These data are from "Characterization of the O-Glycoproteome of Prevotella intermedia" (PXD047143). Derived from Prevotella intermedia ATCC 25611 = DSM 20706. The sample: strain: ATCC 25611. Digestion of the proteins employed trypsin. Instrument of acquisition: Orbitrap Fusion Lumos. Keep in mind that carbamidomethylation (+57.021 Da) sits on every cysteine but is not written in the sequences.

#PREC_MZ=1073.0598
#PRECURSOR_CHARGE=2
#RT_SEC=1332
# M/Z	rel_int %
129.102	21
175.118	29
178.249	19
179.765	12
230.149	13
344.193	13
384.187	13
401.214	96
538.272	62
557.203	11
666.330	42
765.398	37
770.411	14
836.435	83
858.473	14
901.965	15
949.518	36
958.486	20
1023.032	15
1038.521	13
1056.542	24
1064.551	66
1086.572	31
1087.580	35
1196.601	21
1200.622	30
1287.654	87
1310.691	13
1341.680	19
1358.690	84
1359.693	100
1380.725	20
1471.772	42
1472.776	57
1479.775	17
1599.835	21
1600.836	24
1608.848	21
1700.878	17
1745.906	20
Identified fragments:
175.118: y1
230.149: b2
344.193: b3
384.187: y3-NH3
401.214: y3
538.272: y4
666.330: y5
765.398: y6
836.435: y7
858.473: b8
949.518: y8
958.486: y17^2
1064.551: p-NH3^2
1086.572: y9
1087.580: y9 isotope
1196.601: b11
1200.622: y10
1287.654: y11
1358.690: y12
1359.693: y12 isotope
1380.725: b13
1471.772: y13
1472.776: y13 isotope
1479.775: b14
1599.835: y14
1600.836: y14 isotope
1700.878: y15
Interpretation: TKNTTQLASNHIAVQHPER (near certain, 99%)
PTMs: none
Monoisotopic mass: 2144.1087 Da
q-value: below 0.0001
Residues the ladder does not order: T1-K2, P17-E18